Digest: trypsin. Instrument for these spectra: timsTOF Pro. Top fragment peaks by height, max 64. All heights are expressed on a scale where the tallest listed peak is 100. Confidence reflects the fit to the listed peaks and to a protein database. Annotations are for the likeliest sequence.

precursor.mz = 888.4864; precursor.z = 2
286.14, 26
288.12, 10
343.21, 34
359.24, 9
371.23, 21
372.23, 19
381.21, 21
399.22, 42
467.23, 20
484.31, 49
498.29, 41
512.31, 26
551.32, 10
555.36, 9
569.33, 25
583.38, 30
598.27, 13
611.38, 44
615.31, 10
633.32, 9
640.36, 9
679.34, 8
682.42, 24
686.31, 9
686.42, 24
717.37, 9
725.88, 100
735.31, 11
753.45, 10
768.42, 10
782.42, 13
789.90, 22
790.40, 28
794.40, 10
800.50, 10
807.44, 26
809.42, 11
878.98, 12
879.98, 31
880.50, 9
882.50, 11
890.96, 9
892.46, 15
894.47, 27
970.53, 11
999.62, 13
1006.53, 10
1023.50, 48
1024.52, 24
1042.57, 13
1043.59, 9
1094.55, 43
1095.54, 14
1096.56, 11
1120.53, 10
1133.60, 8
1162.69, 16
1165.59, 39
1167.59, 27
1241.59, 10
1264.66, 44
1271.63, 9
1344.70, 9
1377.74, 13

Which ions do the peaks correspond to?
| m/z | ion |
|---|---|
| 807.44 | y7 |
| 894.47 | y8 +S |
| 1023.50 | y9 +E |
| 1094.55 | y10 +A |
| 1165.59 | y11 +A |
| 1264.66 | y12 +V |
| 1377.74 | y13 +I |
| 286.14 | b3 +IN(deam)G |
| 399.22 | b4 +L |
| 512.31 | b5 +I |
| 611.38 | b6 +V |
| 682.42 | b7 +A |
| 753.45 | b8 +A |
| 882.50 | b9 +E |
| 381.21 | b4-H2O |
| 1096.56 | b12-NH3 |
| 484.31 | a5 |
| 583.38 | a6 |
| 288.12 | AES internal |

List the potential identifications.
IN(deam)GLIVAAESGSFDILR, 95%